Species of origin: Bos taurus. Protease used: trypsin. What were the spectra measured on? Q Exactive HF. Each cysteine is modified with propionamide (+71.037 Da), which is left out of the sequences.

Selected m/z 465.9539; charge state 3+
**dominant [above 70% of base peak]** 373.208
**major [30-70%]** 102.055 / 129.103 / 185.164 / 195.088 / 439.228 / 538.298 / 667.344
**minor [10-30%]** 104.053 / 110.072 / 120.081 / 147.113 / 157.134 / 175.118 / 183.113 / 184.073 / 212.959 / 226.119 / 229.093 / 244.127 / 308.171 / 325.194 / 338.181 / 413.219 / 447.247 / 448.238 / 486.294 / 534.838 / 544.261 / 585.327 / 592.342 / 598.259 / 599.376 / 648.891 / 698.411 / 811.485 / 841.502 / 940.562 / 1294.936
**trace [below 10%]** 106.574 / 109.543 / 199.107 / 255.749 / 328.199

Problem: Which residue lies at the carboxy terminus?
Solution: Lysine, K.

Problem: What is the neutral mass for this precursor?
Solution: 1394.840 Da, calculated as (m/z − 1.00728) × 3.

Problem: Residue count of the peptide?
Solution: 12 residues in total.

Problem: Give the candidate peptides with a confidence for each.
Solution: VLDKVELLLPEK [near certain]

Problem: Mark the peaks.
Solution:
102.055  imm(E)
129.103  y1-18
147.113  y1
185.164  a2
373.208  y3
486.294  y4
534.838  y9^2+
599.376  y5
648.891  y11^2+
841.502  y7
940.562  y8